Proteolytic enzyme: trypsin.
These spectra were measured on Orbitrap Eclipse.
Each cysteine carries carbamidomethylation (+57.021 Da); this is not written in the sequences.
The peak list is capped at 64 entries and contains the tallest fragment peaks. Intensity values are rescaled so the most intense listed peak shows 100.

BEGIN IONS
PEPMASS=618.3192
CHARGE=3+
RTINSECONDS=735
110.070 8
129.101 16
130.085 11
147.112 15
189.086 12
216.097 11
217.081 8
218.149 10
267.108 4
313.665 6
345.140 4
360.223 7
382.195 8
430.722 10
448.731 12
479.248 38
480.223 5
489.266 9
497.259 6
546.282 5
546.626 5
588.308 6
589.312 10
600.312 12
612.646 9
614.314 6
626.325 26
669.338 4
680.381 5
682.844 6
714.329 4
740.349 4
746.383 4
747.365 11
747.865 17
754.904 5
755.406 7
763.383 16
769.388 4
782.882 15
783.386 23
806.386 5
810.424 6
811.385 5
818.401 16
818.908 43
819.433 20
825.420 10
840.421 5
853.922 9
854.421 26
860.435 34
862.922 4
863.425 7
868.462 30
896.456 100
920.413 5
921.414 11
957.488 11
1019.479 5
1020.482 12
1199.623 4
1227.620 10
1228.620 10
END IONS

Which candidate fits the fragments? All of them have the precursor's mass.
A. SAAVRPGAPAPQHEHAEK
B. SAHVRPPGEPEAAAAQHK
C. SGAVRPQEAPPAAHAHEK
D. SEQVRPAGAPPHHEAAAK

Option D: SEQVRPAGAPPHHEAAAK. Matched ions (b and y): 2 for A, 4 for B, 14 for C and 27 for D.

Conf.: near certain
Peak identities:
110.070: immonium H
129.101: y1-H2O
130.085: y1-NH3
147.112: y1
189.086: a2
217.081: b2
218.149: y2
267.108: internal HE
313.665: y6 2+
345.140: b3
360.223: y4
382.195: y7 2+
430.722: y8 2+
448.731: b9 2+
479.248: y9 2+
489.266: y5
497.259: b10 2+
600.312: b5
612.646: prec-NH3 3+
614.314: b12 2+
626.325: y6
682.844: b13 2+
747.365: b14 2+
747.865: b14 2+ M+1
754.904: y15 2+
755.406: y15 2+ M+1
763.383: y7
782.882: b15 2+
783.386: b15 2+ M+1
810.424: y16-NH3 2+
818.401: b16 2+
825.420: b8
853.922: b17 2+
860.435: y8
868.462: a9
896.456: b9
957.488: y9
1199.623: a12
1227.620: b12
1228.620: b12 M+1